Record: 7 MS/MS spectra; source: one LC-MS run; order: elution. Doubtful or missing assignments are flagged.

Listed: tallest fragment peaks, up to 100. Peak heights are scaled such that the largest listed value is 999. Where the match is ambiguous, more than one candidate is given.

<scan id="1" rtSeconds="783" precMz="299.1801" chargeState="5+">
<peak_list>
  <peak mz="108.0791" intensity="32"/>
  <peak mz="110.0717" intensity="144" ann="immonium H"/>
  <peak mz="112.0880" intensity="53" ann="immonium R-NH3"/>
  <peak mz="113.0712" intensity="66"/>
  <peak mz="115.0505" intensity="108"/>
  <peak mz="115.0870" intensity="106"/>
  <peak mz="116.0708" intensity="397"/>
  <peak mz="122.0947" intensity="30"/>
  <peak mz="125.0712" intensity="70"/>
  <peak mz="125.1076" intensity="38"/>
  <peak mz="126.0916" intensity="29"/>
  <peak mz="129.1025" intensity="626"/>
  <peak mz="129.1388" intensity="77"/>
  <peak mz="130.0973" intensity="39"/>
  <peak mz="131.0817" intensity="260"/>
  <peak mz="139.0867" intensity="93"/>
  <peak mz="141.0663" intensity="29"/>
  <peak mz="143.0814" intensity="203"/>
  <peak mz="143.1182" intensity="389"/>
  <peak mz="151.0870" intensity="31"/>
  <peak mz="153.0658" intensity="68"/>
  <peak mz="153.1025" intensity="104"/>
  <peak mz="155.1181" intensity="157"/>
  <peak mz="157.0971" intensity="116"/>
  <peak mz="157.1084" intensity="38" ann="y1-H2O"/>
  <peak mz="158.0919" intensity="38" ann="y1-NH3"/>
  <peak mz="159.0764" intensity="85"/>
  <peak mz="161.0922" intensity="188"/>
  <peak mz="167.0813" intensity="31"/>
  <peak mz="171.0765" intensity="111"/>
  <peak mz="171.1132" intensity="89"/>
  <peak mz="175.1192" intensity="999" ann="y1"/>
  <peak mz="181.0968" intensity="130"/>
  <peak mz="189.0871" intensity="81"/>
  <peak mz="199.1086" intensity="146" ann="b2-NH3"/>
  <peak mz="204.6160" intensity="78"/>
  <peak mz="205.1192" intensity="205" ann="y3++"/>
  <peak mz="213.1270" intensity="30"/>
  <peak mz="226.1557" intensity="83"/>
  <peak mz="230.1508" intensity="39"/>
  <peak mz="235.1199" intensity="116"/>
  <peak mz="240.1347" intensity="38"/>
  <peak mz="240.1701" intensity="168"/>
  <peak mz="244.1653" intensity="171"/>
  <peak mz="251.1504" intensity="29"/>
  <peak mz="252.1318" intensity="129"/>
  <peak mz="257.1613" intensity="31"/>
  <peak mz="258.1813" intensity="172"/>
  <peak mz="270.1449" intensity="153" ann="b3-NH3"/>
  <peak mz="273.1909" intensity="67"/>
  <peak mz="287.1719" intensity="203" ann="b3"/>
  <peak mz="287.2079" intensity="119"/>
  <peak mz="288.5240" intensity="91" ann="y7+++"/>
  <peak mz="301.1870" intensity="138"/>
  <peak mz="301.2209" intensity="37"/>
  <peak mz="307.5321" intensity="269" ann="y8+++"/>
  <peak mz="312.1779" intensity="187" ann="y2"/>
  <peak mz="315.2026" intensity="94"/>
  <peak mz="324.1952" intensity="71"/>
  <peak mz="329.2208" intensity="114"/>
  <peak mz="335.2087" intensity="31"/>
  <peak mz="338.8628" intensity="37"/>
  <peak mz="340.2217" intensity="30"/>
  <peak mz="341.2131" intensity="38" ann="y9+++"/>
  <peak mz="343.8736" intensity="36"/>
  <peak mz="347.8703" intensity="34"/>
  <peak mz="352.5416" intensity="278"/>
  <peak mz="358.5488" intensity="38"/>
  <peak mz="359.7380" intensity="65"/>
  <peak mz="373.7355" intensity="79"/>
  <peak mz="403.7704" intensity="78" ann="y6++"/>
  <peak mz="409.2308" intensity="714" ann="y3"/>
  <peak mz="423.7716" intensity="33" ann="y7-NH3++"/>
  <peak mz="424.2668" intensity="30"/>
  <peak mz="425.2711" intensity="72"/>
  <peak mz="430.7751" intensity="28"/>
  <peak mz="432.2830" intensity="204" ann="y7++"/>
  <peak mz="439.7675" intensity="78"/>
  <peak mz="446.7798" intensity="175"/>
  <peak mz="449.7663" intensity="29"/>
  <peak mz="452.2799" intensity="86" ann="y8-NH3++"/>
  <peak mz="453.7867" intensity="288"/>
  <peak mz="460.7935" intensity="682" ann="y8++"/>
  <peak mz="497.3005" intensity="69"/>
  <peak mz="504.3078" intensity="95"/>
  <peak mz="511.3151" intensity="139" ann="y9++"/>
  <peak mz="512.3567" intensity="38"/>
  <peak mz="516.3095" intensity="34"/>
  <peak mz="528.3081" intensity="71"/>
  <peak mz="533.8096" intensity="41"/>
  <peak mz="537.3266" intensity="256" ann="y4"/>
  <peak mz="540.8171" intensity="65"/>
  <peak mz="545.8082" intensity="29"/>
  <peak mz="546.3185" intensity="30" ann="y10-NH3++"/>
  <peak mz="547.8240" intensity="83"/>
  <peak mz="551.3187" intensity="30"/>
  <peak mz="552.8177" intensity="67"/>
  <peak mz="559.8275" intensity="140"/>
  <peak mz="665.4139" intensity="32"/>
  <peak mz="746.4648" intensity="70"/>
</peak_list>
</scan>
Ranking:
* KSAPSTGGVK(+42.05)KPHR - 85%
Neutral mass: 1490.864 Da
Residues whose order the peaks leave open: K1-A3, P4-S5, V9-K10

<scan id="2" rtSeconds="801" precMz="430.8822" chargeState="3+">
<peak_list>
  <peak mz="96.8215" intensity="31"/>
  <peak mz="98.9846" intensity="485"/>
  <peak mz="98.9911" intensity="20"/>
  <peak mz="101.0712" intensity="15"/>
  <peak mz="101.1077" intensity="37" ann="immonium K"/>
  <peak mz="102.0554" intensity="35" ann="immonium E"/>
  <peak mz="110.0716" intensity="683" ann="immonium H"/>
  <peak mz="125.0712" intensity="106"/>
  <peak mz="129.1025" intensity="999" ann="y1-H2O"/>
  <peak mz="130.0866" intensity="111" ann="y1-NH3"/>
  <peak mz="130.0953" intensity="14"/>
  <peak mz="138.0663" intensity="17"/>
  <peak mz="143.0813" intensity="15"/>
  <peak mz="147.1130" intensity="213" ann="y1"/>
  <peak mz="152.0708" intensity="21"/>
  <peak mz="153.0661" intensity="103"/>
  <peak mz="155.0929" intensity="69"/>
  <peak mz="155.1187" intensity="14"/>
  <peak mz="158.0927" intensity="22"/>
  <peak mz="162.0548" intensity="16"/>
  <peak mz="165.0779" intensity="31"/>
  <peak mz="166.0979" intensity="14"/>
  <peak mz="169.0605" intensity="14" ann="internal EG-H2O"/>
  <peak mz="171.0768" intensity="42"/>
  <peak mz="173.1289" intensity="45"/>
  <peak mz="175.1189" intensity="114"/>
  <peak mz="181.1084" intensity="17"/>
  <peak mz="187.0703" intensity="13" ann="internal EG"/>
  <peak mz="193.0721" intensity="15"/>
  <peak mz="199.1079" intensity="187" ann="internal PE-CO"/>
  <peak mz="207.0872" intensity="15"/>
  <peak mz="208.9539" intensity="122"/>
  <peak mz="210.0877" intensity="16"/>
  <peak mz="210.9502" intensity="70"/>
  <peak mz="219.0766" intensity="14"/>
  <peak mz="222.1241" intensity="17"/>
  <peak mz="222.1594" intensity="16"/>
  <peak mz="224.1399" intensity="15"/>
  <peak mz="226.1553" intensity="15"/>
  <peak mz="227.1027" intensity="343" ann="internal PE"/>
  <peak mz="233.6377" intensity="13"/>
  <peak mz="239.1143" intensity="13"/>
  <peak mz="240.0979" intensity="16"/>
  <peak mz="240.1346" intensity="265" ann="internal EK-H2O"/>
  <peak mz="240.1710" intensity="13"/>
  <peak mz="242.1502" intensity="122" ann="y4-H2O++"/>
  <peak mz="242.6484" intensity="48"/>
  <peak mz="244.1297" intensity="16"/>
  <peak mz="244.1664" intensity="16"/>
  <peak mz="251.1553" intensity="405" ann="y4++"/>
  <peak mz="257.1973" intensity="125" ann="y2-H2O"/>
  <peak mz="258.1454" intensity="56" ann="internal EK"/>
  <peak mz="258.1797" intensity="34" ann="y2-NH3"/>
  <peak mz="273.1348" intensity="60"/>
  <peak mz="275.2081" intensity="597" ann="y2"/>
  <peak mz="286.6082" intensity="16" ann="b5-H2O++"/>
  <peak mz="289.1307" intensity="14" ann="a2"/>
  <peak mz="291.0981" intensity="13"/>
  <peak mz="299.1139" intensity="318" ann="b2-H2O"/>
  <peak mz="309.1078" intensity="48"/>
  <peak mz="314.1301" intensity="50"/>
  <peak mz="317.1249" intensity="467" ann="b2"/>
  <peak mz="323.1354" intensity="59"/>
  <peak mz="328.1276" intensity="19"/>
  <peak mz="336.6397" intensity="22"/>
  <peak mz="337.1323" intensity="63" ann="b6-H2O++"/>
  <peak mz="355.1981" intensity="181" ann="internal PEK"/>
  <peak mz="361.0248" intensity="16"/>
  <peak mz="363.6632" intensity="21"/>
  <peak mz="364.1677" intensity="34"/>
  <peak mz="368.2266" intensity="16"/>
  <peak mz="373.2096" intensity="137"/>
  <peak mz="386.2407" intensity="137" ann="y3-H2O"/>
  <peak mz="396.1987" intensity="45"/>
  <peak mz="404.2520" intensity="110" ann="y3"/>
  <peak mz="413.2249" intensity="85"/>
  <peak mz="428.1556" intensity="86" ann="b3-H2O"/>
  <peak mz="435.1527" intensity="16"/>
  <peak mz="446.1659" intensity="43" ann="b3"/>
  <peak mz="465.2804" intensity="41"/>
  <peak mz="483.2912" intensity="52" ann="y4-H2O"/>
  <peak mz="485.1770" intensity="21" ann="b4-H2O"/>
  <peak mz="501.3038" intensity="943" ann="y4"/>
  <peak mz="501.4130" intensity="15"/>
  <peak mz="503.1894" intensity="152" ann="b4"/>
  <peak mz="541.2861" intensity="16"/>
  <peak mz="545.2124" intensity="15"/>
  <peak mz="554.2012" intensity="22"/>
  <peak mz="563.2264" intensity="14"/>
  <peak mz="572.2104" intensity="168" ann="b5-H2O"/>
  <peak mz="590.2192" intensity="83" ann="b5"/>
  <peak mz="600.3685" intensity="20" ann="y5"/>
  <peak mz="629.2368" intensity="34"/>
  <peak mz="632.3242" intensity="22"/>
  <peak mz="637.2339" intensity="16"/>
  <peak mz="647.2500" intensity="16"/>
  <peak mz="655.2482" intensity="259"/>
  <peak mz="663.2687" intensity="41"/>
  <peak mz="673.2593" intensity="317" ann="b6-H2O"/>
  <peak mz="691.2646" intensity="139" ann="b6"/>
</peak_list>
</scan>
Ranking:
* H(+15.99)YEGSTVPEKK - 65%
Neutral mass: 1289.625 Da

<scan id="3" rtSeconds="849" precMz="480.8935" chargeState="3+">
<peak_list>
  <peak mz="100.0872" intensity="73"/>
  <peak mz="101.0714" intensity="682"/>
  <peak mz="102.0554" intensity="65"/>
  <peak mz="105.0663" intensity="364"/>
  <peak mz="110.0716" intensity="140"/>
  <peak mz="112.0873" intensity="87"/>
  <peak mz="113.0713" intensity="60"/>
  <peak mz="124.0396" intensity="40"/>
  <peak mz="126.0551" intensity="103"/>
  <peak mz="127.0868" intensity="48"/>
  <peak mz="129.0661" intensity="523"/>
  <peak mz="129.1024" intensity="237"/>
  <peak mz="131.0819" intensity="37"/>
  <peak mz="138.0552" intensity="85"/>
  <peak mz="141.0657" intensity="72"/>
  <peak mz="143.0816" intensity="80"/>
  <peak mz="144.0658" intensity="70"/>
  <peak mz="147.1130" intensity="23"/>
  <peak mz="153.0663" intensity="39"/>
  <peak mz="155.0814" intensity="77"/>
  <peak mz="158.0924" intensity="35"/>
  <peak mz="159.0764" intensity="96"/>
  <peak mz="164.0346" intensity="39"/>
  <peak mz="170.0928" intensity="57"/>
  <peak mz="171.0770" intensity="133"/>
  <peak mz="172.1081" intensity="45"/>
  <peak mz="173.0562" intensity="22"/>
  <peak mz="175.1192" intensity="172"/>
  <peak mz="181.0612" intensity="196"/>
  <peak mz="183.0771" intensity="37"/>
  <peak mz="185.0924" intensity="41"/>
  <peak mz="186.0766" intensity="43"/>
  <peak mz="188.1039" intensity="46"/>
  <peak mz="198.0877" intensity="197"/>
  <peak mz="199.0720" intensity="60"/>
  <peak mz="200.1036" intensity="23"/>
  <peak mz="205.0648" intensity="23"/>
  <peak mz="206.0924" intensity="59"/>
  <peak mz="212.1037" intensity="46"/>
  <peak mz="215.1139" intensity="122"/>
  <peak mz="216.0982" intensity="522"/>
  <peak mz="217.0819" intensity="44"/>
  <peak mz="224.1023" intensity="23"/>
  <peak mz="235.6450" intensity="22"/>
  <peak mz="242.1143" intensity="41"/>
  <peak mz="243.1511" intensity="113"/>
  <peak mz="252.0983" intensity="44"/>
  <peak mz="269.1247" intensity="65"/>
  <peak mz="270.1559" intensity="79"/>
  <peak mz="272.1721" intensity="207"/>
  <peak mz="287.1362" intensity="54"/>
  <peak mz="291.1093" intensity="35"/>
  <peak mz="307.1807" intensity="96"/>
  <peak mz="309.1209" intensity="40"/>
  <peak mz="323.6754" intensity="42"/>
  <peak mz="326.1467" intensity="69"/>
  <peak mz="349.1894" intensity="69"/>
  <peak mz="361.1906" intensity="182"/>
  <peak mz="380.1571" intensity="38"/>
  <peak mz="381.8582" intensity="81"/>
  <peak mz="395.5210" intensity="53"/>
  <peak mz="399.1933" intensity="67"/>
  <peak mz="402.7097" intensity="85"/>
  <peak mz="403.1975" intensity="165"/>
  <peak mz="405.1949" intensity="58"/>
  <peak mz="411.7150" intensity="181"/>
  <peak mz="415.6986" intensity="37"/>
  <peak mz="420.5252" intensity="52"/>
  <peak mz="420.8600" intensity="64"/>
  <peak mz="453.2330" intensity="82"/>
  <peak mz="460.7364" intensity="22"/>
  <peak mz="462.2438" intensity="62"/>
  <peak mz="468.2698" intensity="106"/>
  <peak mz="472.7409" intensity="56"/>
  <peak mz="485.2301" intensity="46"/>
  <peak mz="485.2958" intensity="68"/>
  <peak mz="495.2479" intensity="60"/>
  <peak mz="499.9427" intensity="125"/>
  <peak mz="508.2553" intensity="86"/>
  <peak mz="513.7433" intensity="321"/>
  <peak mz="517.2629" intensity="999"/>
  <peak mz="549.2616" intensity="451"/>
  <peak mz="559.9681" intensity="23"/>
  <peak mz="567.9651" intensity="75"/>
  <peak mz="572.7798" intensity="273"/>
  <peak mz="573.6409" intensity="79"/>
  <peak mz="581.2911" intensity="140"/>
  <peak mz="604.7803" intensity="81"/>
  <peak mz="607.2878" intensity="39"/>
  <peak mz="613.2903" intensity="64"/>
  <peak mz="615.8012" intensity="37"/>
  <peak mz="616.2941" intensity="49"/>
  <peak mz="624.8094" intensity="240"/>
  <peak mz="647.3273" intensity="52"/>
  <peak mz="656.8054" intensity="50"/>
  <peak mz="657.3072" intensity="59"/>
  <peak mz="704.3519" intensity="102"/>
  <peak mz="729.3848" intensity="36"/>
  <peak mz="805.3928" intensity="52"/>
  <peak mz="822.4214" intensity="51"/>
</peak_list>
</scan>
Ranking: no reliable match
Neutral mass: 1439.659 Da

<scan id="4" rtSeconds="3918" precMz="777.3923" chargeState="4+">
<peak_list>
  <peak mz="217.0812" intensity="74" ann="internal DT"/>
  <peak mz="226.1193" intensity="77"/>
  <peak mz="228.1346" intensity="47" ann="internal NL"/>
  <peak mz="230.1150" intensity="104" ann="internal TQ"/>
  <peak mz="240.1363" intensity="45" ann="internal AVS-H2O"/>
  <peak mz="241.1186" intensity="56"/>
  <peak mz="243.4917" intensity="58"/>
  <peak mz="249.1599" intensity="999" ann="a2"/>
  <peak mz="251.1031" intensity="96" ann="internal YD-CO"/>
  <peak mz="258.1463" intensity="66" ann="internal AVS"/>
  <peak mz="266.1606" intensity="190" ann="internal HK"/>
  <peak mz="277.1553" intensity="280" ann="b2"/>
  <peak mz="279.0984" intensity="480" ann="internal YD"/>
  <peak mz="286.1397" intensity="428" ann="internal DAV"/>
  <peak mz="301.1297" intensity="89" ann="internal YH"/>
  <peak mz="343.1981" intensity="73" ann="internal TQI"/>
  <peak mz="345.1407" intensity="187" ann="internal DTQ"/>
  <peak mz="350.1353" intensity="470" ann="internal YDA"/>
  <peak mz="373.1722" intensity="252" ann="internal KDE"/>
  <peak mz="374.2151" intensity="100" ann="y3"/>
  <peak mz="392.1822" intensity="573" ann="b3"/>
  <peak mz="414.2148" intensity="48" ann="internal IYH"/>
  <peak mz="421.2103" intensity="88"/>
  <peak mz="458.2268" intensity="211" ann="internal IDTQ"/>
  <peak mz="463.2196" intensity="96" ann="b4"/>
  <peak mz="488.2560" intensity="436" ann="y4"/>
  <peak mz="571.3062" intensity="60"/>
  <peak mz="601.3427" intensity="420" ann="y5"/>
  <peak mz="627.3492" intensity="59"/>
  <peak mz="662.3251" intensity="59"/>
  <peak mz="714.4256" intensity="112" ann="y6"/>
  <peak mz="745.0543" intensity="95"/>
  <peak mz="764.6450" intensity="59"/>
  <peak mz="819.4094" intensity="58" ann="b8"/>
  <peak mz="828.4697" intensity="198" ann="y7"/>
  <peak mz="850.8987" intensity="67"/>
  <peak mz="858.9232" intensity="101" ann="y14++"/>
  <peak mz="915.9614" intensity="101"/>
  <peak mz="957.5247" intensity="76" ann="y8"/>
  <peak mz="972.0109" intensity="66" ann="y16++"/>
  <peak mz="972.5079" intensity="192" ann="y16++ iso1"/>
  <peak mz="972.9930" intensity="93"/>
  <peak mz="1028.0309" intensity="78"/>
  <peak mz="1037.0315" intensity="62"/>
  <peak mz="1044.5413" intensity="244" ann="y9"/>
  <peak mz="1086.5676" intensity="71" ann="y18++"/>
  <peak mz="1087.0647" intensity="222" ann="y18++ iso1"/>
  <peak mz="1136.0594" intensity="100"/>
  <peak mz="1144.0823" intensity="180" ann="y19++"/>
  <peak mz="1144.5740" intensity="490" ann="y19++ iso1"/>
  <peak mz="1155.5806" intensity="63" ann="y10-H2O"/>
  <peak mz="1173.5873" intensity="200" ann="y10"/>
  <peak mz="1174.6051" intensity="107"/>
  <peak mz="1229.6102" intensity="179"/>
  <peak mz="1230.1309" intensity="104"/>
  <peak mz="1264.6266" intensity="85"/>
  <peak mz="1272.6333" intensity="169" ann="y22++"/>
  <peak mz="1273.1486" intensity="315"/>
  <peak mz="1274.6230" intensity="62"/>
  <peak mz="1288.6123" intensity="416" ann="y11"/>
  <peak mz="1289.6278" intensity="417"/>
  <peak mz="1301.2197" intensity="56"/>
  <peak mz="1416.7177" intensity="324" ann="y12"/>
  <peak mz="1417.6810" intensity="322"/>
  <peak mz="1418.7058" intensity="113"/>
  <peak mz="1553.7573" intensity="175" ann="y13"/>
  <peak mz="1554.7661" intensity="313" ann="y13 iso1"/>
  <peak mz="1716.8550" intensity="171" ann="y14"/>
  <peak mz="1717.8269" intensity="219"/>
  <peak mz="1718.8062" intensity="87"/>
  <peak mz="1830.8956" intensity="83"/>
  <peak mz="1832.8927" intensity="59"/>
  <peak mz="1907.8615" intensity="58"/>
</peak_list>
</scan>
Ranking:
* IYDAVSGIDTQIIYHKDESENLLNQAR selected as M+1 - 80%
* IYDAVSGIDTQ(+0.98)IIYHKDESENLLNQAR - 5%
Neutral mass: 3105.540 Da (M+1 peak)

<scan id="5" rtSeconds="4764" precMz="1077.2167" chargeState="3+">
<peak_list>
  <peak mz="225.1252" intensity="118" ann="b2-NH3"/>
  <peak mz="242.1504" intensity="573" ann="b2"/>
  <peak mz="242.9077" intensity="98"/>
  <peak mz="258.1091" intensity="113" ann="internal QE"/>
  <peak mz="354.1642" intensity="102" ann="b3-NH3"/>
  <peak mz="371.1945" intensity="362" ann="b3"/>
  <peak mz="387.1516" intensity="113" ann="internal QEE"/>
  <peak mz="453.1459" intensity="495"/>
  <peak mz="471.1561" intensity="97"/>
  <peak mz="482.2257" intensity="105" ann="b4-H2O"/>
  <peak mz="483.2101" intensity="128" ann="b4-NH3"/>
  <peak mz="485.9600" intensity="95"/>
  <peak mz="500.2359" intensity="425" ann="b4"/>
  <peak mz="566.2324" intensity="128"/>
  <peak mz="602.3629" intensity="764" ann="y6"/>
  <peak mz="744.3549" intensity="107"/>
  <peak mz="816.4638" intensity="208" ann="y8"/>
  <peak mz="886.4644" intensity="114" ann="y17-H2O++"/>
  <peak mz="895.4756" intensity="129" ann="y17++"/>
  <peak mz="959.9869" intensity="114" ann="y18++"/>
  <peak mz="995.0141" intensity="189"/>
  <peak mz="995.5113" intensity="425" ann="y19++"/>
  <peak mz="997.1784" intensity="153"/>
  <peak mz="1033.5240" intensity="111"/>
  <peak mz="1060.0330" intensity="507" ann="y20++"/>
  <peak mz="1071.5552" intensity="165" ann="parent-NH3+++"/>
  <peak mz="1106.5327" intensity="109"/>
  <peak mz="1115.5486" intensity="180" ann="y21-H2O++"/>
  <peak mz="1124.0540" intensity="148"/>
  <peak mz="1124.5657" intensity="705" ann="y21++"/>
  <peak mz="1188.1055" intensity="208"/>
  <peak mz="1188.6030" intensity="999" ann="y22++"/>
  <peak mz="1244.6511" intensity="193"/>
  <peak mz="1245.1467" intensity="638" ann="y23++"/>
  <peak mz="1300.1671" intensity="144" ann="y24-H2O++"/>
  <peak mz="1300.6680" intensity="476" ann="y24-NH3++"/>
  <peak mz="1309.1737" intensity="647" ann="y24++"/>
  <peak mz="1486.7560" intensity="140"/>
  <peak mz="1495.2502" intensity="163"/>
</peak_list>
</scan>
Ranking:
* LQEEIQLKEEAENN(+0.98)LAAFRADVDAATLAR - 45%
* LQEEIQLKEEAEN(+0.98)NLAAFRADVDAATLAR - 35%
Neutral mass: 3228.628 Da

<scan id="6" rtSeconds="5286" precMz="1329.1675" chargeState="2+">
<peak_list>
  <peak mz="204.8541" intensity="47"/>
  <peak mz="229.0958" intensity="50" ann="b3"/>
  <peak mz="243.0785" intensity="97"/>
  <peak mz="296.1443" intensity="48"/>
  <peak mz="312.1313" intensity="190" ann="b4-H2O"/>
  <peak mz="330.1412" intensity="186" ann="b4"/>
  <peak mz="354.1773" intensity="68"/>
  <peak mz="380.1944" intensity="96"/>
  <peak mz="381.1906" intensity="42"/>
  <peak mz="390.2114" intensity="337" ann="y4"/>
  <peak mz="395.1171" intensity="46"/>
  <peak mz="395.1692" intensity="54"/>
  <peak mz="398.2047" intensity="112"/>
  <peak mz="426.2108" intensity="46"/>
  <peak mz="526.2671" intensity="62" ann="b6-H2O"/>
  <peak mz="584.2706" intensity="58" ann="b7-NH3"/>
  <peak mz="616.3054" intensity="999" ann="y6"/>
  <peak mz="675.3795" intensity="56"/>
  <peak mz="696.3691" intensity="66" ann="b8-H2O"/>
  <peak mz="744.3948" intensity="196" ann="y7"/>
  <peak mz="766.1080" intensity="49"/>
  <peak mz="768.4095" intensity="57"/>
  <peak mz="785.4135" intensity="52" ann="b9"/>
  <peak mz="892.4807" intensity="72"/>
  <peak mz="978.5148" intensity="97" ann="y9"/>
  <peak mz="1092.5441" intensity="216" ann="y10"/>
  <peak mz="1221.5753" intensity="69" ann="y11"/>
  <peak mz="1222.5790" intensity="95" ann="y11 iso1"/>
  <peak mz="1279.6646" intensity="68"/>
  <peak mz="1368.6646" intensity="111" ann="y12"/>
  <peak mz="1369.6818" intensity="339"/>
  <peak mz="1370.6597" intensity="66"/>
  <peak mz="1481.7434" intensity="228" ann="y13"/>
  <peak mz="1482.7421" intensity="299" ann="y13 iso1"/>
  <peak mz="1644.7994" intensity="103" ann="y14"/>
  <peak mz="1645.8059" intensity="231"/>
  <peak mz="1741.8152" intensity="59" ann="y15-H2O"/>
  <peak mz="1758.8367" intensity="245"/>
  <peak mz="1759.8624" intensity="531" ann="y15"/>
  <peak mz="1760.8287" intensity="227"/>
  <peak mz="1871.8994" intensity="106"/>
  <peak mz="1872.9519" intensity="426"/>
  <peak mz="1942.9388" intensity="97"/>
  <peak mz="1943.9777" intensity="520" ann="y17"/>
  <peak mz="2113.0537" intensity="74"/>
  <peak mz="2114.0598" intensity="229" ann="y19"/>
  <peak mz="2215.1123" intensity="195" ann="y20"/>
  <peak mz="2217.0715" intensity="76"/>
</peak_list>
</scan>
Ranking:
* GGNTLTGLALN(+0.98)YIFENSFKPEAGSR - 35%
Neutral mass: 2656.320 Da

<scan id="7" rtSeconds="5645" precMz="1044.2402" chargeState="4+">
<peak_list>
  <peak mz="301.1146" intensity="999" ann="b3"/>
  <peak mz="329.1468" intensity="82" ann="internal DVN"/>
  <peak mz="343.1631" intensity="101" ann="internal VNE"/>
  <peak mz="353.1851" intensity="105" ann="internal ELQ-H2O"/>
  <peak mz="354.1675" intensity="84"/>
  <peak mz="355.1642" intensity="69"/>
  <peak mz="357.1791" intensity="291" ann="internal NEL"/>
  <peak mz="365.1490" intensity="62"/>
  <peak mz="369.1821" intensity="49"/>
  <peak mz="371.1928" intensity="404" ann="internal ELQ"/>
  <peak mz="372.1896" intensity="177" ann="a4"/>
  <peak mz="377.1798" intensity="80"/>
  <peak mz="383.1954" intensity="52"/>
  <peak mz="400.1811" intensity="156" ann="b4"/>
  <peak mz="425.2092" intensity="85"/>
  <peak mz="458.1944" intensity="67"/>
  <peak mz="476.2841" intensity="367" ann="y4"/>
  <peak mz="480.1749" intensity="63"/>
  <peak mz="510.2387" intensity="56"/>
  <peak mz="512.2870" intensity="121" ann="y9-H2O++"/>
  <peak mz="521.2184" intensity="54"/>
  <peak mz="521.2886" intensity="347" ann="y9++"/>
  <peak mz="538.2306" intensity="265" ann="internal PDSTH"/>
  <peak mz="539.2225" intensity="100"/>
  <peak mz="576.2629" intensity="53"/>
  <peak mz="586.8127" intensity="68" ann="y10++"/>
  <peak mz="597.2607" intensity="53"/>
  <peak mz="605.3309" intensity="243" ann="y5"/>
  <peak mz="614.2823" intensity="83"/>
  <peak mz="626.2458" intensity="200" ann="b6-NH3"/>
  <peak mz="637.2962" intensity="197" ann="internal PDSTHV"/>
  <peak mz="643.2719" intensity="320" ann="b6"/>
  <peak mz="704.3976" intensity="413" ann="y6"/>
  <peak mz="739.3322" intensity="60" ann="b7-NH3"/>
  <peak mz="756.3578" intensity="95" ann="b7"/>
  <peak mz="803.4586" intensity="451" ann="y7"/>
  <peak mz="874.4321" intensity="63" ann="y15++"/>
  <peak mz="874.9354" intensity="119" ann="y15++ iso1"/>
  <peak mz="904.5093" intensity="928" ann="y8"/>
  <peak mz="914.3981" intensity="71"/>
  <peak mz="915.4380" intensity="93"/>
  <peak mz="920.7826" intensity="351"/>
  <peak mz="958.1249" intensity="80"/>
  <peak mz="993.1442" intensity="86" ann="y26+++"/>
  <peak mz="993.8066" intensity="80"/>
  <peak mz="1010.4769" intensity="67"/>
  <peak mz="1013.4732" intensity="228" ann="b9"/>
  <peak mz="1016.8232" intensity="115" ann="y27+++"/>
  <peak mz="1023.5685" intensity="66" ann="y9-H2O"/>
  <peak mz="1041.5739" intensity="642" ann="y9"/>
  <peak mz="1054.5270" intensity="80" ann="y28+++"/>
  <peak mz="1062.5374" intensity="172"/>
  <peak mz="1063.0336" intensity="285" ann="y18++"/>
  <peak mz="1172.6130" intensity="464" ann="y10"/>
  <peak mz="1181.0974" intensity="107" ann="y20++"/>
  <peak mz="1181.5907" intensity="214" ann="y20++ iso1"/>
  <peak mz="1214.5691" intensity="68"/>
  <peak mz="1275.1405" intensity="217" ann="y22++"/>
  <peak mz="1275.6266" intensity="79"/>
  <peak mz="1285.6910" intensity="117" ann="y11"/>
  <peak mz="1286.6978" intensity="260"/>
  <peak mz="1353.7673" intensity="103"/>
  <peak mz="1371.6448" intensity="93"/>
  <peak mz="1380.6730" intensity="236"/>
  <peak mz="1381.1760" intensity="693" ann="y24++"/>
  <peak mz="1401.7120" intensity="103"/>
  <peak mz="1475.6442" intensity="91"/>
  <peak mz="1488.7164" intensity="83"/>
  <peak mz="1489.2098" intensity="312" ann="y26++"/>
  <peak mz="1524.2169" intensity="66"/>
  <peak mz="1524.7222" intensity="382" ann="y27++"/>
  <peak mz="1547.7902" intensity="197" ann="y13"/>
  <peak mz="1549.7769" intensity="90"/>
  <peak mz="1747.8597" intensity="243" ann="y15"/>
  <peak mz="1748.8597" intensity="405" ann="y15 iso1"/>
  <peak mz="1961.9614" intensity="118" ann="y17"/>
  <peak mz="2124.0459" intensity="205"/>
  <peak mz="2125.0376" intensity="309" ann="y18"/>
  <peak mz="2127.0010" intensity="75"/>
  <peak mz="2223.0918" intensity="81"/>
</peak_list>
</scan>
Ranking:
* NADVNELQEIASEPDSTHVYN(+0.98)VAEFDLMHTVVESLTR - 40%
Neutral mass: 4172.932 Da

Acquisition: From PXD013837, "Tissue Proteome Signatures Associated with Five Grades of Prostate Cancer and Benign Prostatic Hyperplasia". Species sampled: Homo sapiens. Radical prostatectomy tissue in RNAlater, lysed in 6 M urea/DTT, reduced, alkylated, trypsin digested, HLB SPE desalted; nanoLC C18 reversed phase, Orbitrap positive-mode data-dependent HCD, label-free. Recorded for this sample: material: prostate tissue; clinical group: benign prostatic hyperplasia. Protein digestion was performed with trypsin. Note that the data were acquired on Q Exactive with HCD fragmentation.